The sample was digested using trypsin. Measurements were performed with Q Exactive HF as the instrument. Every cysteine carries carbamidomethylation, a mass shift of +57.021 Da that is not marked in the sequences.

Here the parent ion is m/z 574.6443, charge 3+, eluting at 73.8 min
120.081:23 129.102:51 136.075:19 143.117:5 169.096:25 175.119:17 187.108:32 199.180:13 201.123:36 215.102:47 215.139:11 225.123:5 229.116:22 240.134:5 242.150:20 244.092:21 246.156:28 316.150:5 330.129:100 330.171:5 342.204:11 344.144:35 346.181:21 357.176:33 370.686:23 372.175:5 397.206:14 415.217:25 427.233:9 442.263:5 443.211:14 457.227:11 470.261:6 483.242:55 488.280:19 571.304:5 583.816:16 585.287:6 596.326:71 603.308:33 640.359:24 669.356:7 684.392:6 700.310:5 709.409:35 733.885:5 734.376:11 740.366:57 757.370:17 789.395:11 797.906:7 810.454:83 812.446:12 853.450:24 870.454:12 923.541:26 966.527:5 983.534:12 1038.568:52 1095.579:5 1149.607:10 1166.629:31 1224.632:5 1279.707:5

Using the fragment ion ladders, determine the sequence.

With a charge of 3+, the precursor at m/z 574.6443 amounts to 1720.911 Da as a neutral molecule.

y-ion ladder, read starting at the C-terminus, from H2O plus a proton (19.018):
y1 175.119: +156.101 = R
y3 346.181: +171.062 = possibly G + N
y4 483.242: +137.061 = H
y5 596.326: +113.084 = L/I
y6 709.409: +113.083 = L/I
y7 810.454: +101.045 = T
y8 923.541: +113.087 = L/I
y9 1038.568: +115.027 = D
y10 1166.629: +128.061 = Q
y11 1279.707: +113.078 = L/I
Subtracting the last y ion from MH+: 442.21 = a gap that this step does not resolve

b series, N-terminal residue first, counted from a proton (1.007):
b2 215.102: +214.095 = possibly D + V
b3 330.129: +115.027 = D
b4 443.211: +113.082 = L/I

Reading, N- to C-terminus: {214.095}DLLQDLTLLH{171.062}R (unresolved stretches are given as masses). I and L are not distinguished.

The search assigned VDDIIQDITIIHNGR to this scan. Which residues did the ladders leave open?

214.095 Da is VD, whose residues add up to 214.095.
171.062 Da is NG, whose residues add up to 171.064.
Peptide mass: 1720.911 Da (calculated).

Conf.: 99%
Ion assignments: 330.129 (b3), 810.454 (y7), 596.326 (y5), 483.242 (y4), 1038.568 (y9), 215.102 (b2), 201.123 (DI-28 internal), 709.409 (y6), 344.144 (DDI internal), 357.176 (IQD internal), 187.108 (a2), 1166.629 (y10), 923.541 (y8), 415.217 (a4), 640.359 (y11^2+), 229.116 (DI internal), 244.092 (QD internal), 346.181 (y3), 242.150 (IQ internal), 175.119 (y1), 583.816 (y10^2+), 443.211 (b4), 342.204 (DII internal), 215.139 (IT internal), 457.227 (DDII internal), 1149.607 (y10-17), 470.261 (DIIQ internal), 1279.707 (y11)